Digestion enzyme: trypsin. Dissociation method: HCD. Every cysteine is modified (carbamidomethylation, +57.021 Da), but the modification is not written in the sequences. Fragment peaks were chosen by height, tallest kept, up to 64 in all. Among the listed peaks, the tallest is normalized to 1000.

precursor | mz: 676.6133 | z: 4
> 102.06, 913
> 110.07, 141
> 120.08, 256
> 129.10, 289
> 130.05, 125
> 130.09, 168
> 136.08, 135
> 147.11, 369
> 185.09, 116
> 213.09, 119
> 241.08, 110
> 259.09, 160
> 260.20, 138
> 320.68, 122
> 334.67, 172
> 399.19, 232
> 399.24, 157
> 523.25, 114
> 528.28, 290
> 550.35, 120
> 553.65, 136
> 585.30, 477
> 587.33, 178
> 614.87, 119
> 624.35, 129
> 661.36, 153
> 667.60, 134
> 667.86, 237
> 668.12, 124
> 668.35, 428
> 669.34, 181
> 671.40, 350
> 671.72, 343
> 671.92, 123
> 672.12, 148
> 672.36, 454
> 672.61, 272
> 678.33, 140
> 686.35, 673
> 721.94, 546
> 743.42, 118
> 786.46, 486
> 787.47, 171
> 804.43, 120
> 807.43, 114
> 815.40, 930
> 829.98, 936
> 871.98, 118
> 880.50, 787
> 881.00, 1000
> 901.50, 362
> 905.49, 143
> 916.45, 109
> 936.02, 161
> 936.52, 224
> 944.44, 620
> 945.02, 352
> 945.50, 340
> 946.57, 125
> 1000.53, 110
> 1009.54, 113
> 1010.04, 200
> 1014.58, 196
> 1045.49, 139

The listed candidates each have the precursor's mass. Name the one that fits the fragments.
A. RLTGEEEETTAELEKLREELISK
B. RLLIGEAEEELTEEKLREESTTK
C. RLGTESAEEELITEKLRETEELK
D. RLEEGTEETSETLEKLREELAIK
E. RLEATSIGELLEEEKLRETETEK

Answer D: RLEEGTEETSETLEKLREELAIK. Matched b and y ions: 12 for A, 1 for B, 3 for C, 20 for D and 2 for E.

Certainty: firm
Ion assignments:
imm(E)	102.06
y1-18	129.10
y1-17	130.09
y1	147.11
internal EE-18	241.08
internal EE	259.09
y2	260.20
b6-18^2	334.67
b7-18^2	399.19
b3	399.24
b9^2	523.25
b4	528.28
y9^2	550.35
y14^3	553.65
b5	585.30
y15^3	587.33
y10^2	614.87
b6-18	668.35
prec-17^4	672.36
prec-17^4 M+1	672.61
b6	686.35
y12^2	721.94
y13^2	786.46
b7	815.40
y14^2	829.98
y15-17^2	871.98
y15^2	880.50
y15^2 M+1	881.00
a8	916.45
y16-18^2	936.02
y16-17^2	936.52
b8	944.44
y16^2	945.02
y17-18^2	1000.53
y17^2	1009.54
y17^2 M+1	1010.04
b9	1045.49